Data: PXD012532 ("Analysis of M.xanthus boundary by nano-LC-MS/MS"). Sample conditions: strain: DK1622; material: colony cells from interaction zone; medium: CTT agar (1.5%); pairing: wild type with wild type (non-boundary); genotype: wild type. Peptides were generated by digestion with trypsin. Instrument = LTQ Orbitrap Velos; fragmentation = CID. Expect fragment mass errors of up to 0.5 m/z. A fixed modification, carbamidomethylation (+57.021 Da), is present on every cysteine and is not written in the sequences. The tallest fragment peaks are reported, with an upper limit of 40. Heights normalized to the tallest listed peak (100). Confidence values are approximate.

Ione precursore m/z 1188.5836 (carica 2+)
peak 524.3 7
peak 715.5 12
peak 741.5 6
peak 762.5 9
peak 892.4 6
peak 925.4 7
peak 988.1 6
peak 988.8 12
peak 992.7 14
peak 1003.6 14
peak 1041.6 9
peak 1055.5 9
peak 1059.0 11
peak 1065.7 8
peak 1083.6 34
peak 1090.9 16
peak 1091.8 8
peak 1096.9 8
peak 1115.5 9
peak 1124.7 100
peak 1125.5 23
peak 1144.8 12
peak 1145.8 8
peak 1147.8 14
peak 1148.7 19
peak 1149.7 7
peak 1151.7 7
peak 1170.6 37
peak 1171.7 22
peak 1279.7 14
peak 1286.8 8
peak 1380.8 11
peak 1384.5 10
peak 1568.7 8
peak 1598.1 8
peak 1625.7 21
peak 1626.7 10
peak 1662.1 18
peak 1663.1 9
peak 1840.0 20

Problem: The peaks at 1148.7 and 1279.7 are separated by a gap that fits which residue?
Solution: The distance between the peaks is 131.0, which fits the residue mass of methionine (M), 131.0.

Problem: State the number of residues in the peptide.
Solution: It contains 23 residues.

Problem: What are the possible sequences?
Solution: GAPPTIDVGSTTMGVNVDQEFIK
Confidence: 99%

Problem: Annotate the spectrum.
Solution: {"1124.7": "y21++", "1625.7": "y15", "1840.0": "y17", "1148.7": "y10", "992.7": "y8", "1279.7": "y11", "1380.8": "y12", "1384.5": "b15", "1626.7": "y15 13C", "762.5": "y6-NH3", "1568.7": "y14", "1598.1": "b17", "1149.7": "y10 13C", "741.5": "y13++"}

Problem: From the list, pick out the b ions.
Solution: b15 and b17.